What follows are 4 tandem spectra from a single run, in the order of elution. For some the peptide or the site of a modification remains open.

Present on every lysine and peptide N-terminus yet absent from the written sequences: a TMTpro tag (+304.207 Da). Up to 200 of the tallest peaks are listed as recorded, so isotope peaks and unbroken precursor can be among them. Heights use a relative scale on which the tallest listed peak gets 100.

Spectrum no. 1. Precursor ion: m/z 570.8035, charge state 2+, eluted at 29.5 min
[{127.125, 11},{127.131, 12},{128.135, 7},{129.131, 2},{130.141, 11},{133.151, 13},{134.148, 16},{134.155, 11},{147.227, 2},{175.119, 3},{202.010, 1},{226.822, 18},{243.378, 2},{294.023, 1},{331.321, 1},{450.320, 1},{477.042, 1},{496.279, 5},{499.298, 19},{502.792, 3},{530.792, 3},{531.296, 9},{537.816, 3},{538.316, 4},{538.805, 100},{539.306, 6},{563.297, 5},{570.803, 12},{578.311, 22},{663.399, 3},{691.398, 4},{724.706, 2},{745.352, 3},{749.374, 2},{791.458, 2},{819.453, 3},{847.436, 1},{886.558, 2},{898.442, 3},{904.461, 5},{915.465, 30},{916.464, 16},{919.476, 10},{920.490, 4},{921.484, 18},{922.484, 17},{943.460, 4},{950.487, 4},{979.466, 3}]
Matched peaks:
- y1 +R, 175.119
- y4 +IQM(+15.99), 563.297
- b3 +SAD, 578.311
- b4 +I, 691.398
- b5 +Q, 819.453
- y4-CH4SO, 499.298
- a4, 663.399
- a5, 791.458
- precursor-CH4SO(2+), 538.805
- precursor(2+), 570.803
- reporter, 127.125
- reporter, 127.131
- reporter, 128.135
- reporter, 129.131
- reporter, 130.141
- reporter, 133.151
- reporter, 134.148
- reporter, 134.155
- precursor-CH4SO(2+)+i, 539.306
Possible identities:
1. SADIQM(+15.99)R: 0.90
Modified residues: oxidation on M6
Chemical formula: C40[13C]7H82N12[15N]2O16S
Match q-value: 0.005
Neutral mass: 1139.592 Da
Order not fixed by the main ion series: S1-D3

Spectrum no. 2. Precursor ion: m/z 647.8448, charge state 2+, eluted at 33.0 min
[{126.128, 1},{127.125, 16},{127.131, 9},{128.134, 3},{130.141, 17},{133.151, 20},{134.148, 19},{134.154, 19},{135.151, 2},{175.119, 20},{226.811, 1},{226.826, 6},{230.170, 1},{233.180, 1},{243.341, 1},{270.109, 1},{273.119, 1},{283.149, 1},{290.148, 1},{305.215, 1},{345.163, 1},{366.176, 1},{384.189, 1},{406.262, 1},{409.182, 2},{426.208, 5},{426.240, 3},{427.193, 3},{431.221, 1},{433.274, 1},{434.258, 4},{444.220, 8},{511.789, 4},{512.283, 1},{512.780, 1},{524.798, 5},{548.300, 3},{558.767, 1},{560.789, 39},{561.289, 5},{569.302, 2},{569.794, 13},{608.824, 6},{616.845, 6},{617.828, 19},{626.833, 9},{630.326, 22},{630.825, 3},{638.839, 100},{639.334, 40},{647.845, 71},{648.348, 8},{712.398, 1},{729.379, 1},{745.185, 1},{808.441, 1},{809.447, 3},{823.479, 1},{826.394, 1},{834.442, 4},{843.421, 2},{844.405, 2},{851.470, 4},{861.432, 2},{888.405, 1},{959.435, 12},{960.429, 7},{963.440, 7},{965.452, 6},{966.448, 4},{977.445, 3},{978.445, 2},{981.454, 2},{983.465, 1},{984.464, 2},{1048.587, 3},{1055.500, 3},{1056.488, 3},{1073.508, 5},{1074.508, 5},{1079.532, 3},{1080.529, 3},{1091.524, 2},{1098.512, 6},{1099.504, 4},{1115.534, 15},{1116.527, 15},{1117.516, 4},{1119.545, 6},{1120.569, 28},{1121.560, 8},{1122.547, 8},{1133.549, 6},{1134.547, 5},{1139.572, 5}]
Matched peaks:
- y1 +R, 175.119
- y2 +D, 290.148
- y4 +PG, 444.220
- y7 +NFR, 861.432
- y7(2+), 431.221
- b1 +E, 434.258
- b2 +N, 548.300
- b4 +FR, 851.470
- b4(2+), 426.240
- b7 +PGD, 1120.569
- b7(2+), 560.789
- y2-NH3, 273.119
- y4-H2O, 426.208
- y4-NH3, 427.193
- y6-H2O, 729.379
- y7-H2O, 843.421
- y7-NH3, 844.405
- b4-NH3, 834.442
- a1, 406.262
- a4, 823.479
- precursor-H2O(2+), 638.839
- precursor(2+), 647.845
- int PGD, 270.109
- tag ion, 305.215
- reporter, 126.128
- reporter, 127.125
- reporter, 127.131
- reporter, 128.134
- reporter, 130.141
- reporter, 133.151
- reporter, 134.148
- reporter, 134.154
- reporter, 135.151
- b7(2+)+i, 561.289
- precursor(2+)+i, 648.348
Possible identities:
1. ENFRPGDR: 0.80
2. something else: 0.20
Neutral mass: 1293.675 Da

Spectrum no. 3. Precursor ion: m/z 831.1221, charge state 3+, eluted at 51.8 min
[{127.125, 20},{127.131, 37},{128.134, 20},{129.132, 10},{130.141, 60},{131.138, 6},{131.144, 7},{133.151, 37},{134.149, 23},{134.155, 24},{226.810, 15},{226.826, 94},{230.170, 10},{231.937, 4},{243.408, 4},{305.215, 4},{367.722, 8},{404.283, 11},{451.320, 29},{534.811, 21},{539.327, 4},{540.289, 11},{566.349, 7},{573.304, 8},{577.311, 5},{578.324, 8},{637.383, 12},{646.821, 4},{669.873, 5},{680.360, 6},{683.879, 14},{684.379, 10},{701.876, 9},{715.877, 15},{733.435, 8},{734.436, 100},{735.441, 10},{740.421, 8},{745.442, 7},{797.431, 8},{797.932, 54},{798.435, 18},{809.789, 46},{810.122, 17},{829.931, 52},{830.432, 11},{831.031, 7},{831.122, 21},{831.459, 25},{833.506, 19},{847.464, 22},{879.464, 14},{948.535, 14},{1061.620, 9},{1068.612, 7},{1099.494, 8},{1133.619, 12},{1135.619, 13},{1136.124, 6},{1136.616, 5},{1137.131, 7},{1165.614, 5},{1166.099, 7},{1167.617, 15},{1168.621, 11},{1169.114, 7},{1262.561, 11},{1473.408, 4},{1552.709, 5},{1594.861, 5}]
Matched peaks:
- y1 +K, 451.320
- y2 +D, 566.349
- y3 +A, 637.383
- y4 +P, 734.436
- y4(2+), 367.722
- y5 +V, 833.506
- y6 +D, 948.535
- y7 +I, 1061.620
- b4, 1068.612
- b4(2+), 534.811
- b5(2+) +S, 578.324
- b7(2+) +M(+15.99)G, 680.360
- b8(2+) +A, 715.877
- b11(2+) +IDV, 879.464
- b10-CH4SO, 1594.861
- precursor-CH4SO(3+), 809.789
- precursor(3+), 831.122
- tag ion, 305.215
- reporter, 127.125
- reporter, 127.131
- reporter, 128.134
- reporter, 129.132
- reporter, 130.141
- reporter, 131.138
- reporter, 131.144
- reporter, 133.151
- reporter, 134.149
- reporter, 134.155
- y4+i, 735.441
- precursor-CH4SO(3+)+i, 810.122
- precursor(3+)+i, 831.459
Possible identities:
1. SEKDSM(+15.99)GAIDVPADK: 0.99
Modified residues: oxidation on M6
Chemical formula: C88[13C]21H182N20[15N]6O36S
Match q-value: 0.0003
Neutral mass: 2490.344 Da
Order not fixed by the main ion series: S1-D4, M6-G7

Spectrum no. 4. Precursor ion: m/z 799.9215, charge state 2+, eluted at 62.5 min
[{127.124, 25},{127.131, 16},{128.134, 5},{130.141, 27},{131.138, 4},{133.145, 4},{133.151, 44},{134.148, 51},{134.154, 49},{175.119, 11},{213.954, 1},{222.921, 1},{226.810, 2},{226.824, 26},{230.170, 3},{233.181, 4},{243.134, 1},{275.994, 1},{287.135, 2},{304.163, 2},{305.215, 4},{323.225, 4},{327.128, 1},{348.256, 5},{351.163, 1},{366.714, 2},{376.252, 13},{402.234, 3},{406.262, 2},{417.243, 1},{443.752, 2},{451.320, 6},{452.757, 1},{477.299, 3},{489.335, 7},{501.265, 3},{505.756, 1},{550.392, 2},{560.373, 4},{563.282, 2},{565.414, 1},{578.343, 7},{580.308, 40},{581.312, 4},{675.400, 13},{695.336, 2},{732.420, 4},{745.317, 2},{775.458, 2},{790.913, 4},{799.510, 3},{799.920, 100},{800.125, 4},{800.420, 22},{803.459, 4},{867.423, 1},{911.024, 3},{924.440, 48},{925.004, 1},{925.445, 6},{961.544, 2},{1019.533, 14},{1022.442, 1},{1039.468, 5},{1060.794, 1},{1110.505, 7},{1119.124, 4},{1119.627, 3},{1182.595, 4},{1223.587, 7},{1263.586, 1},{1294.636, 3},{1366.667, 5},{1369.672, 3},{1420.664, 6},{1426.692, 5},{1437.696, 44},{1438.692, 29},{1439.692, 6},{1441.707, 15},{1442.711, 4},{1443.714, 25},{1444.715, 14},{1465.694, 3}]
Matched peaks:
- y1 +R, 175.119
- y2 +E, 304.163
- y3 +L, 417.243
- y4 +Y, 580.308
- y5 +D, 695.336
- y7 +AT, 867.423
- y8 +G, 924.440
- y9 +D, 1039.468
- y10 +A, 1110.505
- y11 +L, 1223.587
- b1 +A, 376.252
- b2 +L, 489.335
- b3 +A, 560.373
- b4 +D, 675.400
- b5 +G, 732.420
- b6 +A, 803.459
- b8 +TD, 1019.533
- b9 +Y, 1182.595
- y2-NH3, 287.135
- y4-NH3, 563.282
- y9-NH3, 1022.442
- a1, 348.256
- a6, 775.458
- precursor-H2O(2+), 790.913
- precursor(2+), 799.920
- int LE, 243.134
- tag ion, 305.215
- reporter, 127.124
- reporter, 127.131
- reporter, 128.134
- reporter, 130.141
- reporter, 131.138
- reporter, 133.145
- reporter, 133.151
- reporter, 134.148
- reporter, 134.154
- y4+i, 581.312
- precursor(2+)+i, 800.420
- y8+i, 925.445
Possible identities:
1. ALADGATDYLER: 0.99
Modified residues: only the fixed ones
Chemical formula: C63[13C]7H112N16[15N]2O24
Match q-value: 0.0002
Neutral mass: 1597.828 Da
Order not fixed by the main ion series: none

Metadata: Digestion protease: trypsin. Mass spectrometer used: Orbitrap Fusion Lumos.